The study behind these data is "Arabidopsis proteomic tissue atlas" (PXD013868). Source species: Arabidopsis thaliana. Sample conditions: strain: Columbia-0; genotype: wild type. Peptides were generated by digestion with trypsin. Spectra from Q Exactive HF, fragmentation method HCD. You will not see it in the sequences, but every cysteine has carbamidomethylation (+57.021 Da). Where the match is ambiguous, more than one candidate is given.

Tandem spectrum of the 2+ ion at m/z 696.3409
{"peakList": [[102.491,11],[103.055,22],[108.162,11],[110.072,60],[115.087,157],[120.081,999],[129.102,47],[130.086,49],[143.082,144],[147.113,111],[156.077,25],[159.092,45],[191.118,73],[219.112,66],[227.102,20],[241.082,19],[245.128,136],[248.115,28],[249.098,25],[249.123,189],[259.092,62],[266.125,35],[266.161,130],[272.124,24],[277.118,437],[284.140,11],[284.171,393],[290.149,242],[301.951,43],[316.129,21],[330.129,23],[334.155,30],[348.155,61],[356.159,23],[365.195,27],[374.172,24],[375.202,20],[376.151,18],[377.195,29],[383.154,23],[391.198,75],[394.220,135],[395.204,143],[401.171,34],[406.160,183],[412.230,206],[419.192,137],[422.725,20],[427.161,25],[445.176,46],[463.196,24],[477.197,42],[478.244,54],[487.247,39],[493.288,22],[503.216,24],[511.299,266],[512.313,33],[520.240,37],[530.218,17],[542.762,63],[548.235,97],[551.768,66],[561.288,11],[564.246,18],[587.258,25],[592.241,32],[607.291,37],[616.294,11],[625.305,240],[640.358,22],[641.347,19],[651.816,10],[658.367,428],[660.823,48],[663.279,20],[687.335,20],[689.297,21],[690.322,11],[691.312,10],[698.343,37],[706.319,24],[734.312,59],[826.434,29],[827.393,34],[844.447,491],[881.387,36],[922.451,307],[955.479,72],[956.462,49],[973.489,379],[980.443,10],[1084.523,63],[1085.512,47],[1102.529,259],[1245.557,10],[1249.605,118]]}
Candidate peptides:
1. AAFEEWFVQHK (0.99)
Modified residues: none | Chemical formula: C67H90N16O17 | Theoretical neutral mass: 1390.6670 Da | Backbone bonds with an ion: 10 of 10
Peak labels:
y(1) +K 147.11
y(2) +H 284.17
y(3) +Q 412.23
y(4) +V 511.30
y(5) +F 658.37
y(6) +W 844.45
y(6)²⁺ 422.73
y(7) +E 973.49
y(7)²⁺ 487.25
y(8) +E 1102.53
y(8)²⁺ 551.77
y(9) +F 1249.61
y(9)²⁺ 625.31
y(10)²⁺ +A 660.82
b(2) +AA 143.08
b(3) +F 290.15
b(4) +E 419.19
b(5) +E 548.24
b(6) +W 734.31
b(7) +F 881.39
b(8) +V 980.44
b(10) +QH 1245.56
y(1)-H2O 129.10
y(1)-NH3 130.09
y(2)-H2O 266.16
y(3)-H2O 394.22
y(3)-NH3 395.20
y(4)-H2O 493.29
y(7)-H2O 955.48
y(7)-NH3 956.46
y(7)-H2O²⁺ 478.24
y(8)-H2O 1084.52
y(8)-NH3 1085.51
y(8)-H2O²⁺ 542.76
y(9)-H2O²⁺ 616.29
y(10)-H2O²⁺ 651.82
a(2) 115.09
a(4) 391.20
a(5) 520.24
a(6) 706.32
precursor-H2O²⁺ 687.34
int AF-CO 191.12
int AF 219.11
int EE-H2O 241.08
int FE-CO 249.12
int EE 259.09
int QH 266.13
int FE 277.12
int EW 316.13
int WF 334.16
int AFE 348.16
int VQH 365.20
int FVQ 375.20
int FEE 406.16
int EWF 463.20
int AFEE 477.20
int FEEW 592.24
immonium H 110.07
immonium F 120.08
immonium W 159.09